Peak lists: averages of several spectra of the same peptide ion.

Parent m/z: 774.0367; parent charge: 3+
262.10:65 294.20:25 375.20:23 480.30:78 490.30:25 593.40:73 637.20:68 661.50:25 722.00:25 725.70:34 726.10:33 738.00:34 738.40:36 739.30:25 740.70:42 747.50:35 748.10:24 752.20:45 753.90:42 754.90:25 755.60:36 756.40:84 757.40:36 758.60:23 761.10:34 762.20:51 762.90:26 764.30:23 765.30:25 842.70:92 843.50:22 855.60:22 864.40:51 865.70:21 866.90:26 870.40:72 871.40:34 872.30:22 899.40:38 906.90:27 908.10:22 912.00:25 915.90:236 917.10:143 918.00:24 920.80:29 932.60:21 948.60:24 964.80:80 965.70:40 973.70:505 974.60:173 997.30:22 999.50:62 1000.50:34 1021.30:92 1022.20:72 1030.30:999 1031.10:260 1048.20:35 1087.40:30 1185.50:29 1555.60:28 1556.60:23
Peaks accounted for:
y2 +FK 294.20
y4 +SV 480.30
y6 +YI 756.40
y7 +N 870.40
y8 +E 999.50
y10 +GE 1185.50
y14^2 842.70
y15^2 +F 915.90
y16^2 +D 973.70
y17^2 +I 1030.30
b2 +TC[+57.0215] 262.10
b4 +ID 490.30
b5 +F 637.20
b6 +K 765.30
b11^2 661.50
b14^2 +ENY 864.40
b18^2 1087.40
y6-H2O 738.40
y17-H2O^2 or y17-NH3^2 1021.30
y6 iso1 757.40
y7 iso1 871.40
y8 iso1 1000.50
Rank 1: TC[+57.0215]IDFKPWSGEENYISVFK, confident, 99%
Modified residues: carbamidomethylation on C2 | Share of listed intensity explained: 59% | Bond coverage: 13 of 18 | Order not shown by the fragments: T1-C2, P7-S9, G10-E11, S16-V17

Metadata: The sample derives from Rattus norvegicus. Fragmentation | CID. Expect fragment mass errors of up to 0.5 m/z.